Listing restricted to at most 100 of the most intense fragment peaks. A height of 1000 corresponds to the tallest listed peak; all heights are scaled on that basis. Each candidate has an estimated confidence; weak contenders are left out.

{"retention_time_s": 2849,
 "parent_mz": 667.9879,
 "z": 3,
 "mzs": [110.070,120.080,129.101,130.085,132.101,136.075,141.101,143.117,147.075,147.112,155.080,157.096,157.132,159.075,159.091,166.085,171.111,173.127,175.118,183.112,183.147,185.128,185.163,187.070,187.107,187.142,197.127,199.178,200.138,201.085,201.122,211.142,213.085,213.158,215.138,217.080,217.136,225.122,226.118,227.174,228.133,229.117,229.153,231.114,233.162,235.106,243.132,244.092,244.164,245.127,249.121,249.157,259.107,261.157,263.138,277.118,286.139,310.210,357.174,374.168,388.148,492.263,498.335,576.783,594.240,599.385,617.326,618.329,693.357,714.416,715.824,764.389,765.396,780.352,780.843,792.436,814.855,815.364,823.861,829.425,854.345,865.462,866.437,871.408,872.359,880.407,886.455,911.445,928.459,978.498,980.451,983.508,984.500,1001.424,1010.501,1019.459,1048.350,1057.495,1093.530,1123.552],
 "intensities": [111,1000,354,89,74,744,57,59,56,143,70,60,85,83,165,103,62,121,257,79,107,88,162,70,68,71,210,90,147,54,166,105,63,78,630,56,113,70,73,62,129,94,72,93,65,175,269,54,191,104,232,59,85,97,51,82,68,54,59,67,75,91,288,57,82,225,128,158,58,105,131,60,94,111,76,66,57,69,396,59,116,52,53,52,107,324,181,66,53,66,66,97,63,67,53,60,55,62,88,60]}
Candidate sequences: {"ELLSEYDFPGDDTPIIR plus a sodium ion in place of a proton (+21.982 Da), site not determined": 0.90}
Ion assignments:
m/z 120.080: imm F
m/z 136.075: imm Y
m/z 155.080: internal PG
m/z 173.127: internal LS-CO
m/z 175.118: y1+
m/z 183.112: internal LS-H2O
m/z 183.147: internal PI-CO
m/z 199.178: internal LL-CO
m/z 201.122: internal LS
m/z 211.142: internal PI
m/z 215.138: a2+
m/z 217.080: internal SE
m/z 225.122: b2-H2O+
m/z 227.174: internal LL
m/z 243.132: b2+
m/z 245.127: internal FP
m/z 492.263: y9++
m/z 498.335: y4+
m/z 599.385: y5+
m/z 714.416: y6+
m/z 715.824: y12++
m/z 780.352: y13++
m/z 814.855: y14-H2O++
m/z 823.861: y14++
m/z 829.425: y7+
m/z 854.345: b7-H2O+
m/z 871.408: y15-H2O++
m/z 872.359: b7+
m/z 880.407: y15++
m/z 886.455: y8+
m/z 983.508: y9+
m/z 1001.424: b8-H2O+

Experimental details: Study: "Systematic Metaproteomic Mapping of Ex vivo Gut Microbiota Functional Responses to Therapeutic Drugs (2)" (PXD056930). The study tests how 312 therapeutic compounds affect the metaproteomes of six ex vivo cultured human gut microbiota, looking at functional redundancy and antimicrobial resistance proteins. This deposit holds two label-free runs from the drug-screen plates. Experimental condition: organism: human gut metagenome; material: feces (ex vivo cultured gut microbiota). Enzyme used for proteolysis: trypsin. These are HCD spectra acquired on Orbitrap Exploris 480.